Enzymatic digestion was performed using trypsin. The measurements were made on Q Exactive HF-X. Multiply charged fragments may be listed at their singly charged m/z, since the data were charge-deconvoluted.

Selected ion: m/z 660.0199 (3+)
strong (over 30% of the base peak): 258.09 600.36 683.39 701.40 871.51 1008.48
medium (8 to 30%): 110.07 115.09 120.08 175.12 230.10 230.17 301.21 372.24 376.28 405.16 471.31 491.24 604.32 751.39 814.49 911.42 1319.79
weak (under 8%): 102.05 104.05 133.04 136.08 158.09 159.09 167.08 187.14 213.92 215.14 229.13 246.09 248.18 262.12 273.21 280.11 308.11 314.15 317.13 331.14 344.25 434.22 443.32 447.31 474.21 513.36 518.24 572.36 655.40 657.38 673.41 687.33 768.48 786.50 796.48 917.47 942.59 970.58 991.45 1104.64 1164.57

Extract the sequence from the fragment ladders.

The neutral mass calculated from the precursor m/z 660.0199 and charge 3+ is 1977.038 Da.

The y series goes from the C-terminus, and its starting value is water plus a proton (19.018):
y1 175.12: +156.10 = R
y ion 434.22: +259.10 = maybe C(+57.02) + V, or M + Q; order not shown
y ion 491.24: +57.02 = G
y ion 604.32: +113.08 = L/I
y ion 751.39: +147.07 = F
y ion 911.42: +160.03 = C(+57.02)
y ion 1008.48: +97.06 = P
y ion 1164.57: +156.09 = maybe R, or G + V; order not shown
The gap from the last y ion to the whole peptide (MH+) is 813.48, which corresponds to a stretch that the mass alone does not identify

b ions in order from the N-terminus, measured from a proton (1.007):
b1 301.21: +300.20 = A with the terminal +229.16
b2 372.24: +71.03 = A
b3 471.31: +99.07 = V
b4 600.36: +129.05 = E
b5 701.40: +101.04 = T
b6 814.49: +113.09 = L/I
b7 871.51: +57.02 = G
b8 970.58: +99.07 = V

Sequence with mass gaps: (tmt)-AAVETLGVPC(cam)FLG[gap 259.10]R. L is written for L/I.

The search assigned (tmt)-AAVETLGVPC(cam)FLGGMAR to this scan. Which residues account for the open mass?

259.10 Da is GMA, whose residues add up to 259.099.
The peptide's calculated mass is 1977.038 Da.

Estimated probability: 99%
Fragment matches: 102.05 (Imm-E), 104.05 (Imm-M), 120.08 (Imm-F), 133.04 (Imm-C(cam)), 158.09 (y1-NH3+), 175.12 (y1+), 187.14 (int. TL-CO), 215.14 (int. TL), 229.13 (y2-NH3+), 230.10 (int. PC(cam)-CO), 230.17 (intact tag), 246.09 (int. GGM), 258.09 (int. PC(cam)), 273.21 (a1+), 280.11 (int. C(cam)F-CO), 301.21 (b1+), 308.11 (int. C(cam)F), 317.13 (int. GGMA), 344.25 (a2+), 372.24 (b2+), 405.16 (int. PC(cam)F), 434.22 (y4+), 443.32 (a3+), 471.31 (b3+), 474.21 (y5-NH3+), 491.24 (y5+), 518.24 (int. PC(cam)FL), 572.36 (a4+), 600.36 (b4+), 604.32 (y6+), 673.41 (a5+), 683.39 (b5-H2O+), 701.40 (b5+), 751.39 (y7+), 786.50 (a6+), 796.48 (b6-H2O+), 814.49 (b6+), 871.51 (b7+), 911.42 (y8+), 942.59 (a8+), 970.58 (b8+), 991.45 (y9-NH3+), 1008.48 (y9+), 1164.57 (y11+)